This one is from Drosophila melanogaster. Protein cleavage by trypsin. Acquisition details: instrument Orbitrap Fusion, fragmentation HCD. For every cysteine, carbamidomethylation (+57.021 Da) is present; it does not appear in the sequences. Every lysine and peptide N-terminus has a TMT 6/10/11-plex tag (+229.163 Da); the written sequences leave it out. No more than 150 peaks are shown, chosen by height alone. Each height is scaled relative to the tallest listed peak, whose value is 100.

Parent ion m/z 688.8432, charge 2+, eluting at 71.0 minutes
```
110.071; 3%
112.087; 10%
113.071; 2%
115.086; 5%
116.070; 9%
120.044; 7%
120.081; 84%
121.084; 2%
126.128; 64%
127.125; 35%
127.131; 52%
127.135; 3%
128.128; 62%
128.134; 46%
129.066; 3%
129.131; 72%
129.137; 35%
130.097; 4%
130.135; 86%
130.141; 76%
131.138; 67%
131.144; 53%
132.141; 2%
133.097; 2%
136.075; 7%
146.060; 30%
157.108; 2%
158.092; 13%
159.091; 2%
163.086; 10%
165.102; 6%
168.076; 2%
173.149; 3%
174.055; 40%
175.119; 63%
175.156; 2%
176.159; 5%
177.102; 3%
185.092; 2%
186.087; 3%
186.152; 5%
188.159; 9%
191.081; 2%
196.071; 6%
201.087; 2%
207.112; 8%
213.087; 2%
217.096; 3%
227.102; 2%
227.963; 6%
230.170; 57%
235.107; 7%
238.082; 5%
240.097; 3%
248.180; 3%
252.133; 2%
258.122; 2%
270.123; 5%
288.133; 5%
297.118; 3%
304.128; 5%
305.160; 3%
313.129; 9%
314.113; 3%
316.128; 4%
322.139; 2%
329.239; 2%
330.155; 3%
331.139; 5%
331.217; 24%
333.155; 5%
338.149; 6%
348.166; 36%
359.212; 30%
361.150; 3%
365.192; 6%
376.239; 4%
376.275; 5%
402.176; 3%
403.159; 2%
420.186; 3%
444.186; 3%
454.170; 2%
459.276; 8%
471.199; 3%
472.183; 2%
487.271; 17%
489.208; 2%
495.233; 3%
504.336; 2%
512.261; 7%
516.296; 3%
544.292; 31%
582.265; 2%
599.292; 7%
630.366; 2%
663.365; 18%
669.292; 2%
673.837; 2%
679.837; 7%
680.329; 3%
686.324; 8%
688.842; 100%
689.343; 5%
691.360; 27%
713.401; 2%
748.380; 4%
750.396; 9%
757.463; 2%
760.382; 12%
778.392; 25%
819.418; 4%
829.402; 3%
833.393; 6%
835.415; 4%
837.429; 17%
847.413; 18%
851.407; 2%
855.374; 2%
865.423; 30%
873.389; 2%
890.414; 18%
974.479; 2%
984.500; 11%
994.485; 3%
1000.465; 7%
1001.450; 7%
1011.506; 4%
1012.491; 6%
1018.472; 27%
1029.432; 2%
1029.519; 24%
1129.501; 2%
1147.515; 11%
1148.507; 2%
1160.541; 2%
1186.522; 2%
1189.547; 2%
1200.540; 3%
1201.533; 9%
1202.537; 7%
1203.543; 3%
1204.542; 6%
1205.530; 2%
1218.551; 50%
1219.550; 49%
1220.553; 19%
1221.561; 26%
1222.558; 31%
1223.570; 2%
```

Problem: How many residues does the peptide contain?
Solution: Residues: 9.

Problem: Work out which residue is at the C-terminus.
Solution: That is arginine (R).

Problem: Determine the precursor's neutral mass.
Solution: Neutral mass = 2 × (m/z − 1.00728) = 1375.672 Da.

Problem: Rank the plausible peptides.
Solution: EQGFSSFW[Trp->Kynurenin]R
Chance of being right: 0.90

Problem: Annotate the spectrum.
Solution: {"112.087": "imm. R-NH3", "120.081": "imm. F", "121.084": "imm. F 13C", "126.128": "reporter ion", "127.125": "reporter ion", "127.131": "reporter ion", "127.135": "reporter ion", "128.128": "reporter ion", "128.134": "reporter ion", "129.131": "reporter ion", "129.137": "reporter ion", "130.135": "reporter ion", "130.141": "reporter ion", "131.138": "reporter ion", "131.144": "reporter ion", "132.141": "reporter ion 13C", "157.108": "y1-H2O", "158.092": "y1-NH3", "159.091": "imm. W", "175.119": "y1", "186.087": "QG internal", "207.112": "FS-CO internal", "217.096": "FS-H2O internal", "230.170": "whole tag", "235.107": "FS internal", "304.128": "FSS-H2O internal", "322.139": "FSS internal", "331.217": "a1", "333.155": "QGF internal", "338.149": "FW[Trp->Kynurenin] internal", "348.166": "y2-NH3", "359.212": "b1", "365.192": "y2", "420.186": "QGFS internal", "459.276": "a2", "487.271": "b2", "495.233": "y3-NH3", "512.261": "y3", "516.296": "a3", "544.292": "b3", "582.265": "y4-NH3", "599.292": "y4", "663.365": "a4", "669.292": "y5-NH3", "679.837": "p-H2O(2+)", "680.329": "p-NH3(2+)", "686.324": "y5", "688.842": "p(2+)", "689.343": "p(2+) 13C", "691.360": "b4", "750.396": "a5", "760.382": "b5-H2O", "778.392": "b5", "833.393": "y6", "837.429": "a6", "847.413": "b6-H2O", "865.423": "b6", "873.389": "y7-NH3", "890.414": "y7", "984.500": "a7", "994.485": "b7-H2O", "1000.465": "y8-H2O", "1001.450": "y8-NH3", "1012.491": "b7", "1018.472": "y8"}

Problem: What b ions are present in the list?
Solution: b1, b2, b3, b4, b5, b6 and b7.